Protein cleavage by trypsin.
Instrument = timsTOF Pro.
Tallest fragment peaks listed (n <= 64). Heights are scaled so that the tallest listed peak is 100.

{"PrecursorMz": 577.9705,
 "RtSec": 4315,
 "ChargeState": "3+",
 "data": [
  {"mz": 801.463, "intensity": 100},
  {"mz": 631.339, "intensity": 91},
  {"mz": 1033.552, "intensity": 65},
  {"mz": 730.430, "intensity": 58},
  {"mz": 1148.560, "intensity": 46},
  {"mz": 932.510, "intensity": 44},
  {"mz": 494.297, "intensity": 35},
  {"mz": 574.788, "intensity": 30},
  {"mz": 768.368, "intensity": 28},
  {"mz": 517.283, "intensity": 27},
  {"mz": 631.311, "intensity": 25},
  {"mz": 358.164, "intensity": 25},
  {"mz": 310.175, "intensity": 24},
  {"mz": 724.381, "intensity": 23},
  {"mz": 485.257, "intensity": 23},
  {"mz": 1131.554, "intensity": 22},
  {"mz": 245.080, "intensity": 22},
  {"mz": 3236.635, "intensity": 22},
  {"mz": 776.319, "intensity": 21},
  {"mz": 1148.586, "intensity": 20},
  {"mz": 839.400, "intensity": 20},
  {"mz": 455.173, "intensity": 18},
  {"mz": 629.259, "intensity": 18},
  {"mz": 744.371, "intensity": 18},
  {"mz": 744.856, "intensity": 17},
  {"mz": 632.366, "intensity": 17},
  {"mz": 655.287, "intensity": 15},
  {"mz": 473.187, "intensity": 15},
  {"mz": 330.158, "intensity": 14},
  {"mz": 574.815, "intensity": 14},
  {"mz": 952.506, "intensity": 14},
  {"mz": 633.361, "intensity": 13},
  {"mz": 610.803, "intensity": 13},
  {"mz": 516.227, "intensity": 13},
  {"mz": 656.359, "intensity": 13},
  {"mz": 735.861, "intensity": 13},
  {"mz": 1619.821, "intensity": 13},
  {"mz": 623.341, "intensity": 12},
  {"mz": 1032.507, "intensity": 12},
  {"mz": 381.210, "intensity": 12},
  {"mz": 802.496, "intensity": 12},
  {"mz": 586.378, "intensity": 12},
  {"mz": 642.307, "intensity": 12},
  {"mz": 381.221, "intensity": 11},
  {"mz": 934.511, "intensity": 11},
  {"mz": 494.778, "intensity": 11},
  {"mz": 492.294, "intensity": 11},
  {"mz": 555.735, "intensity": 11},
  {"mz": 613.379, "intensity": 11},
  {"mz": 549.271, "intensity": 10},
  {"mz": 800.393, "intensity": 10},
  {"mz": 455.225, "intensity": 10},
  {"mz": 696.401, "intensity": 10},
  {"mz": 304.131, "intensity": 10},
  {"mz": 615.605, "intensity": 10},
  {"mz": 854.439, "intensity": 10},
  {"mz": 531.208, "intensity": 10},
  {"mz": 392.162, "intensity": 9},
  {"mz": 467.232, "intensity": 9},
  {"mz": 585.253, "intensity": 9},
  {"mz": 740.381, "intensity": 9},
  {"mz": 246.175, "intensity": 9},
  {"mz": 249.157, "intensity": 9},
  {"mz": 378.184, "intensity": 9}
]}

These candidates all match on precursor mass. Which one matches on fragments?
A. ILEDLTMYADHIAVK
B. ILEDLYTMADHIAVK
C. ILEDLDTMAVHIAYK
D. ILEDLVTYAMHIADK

Answer: C
Looking at matched b and y ions, we get 3 for A, 3 for B, 12 for C and 3 for D.

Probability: 99%
What each peak is:
310.175: y2
381.210: y3
494.297: y4
730.430: y6
801.463: y7
932.510: y8
1033.552: y9
517.283: y9++
1148.586: y10
574.788: y10++
631.339: y11++
800.393: b7
1131.554: y10-NH3
744.371: y13-H2O++
744.856: y13-NH3++
610.803: b11-H2O++
245.080: int(ED)
304.131: int(TMA)
358.164: int(LED)
473.187: int(EDLD)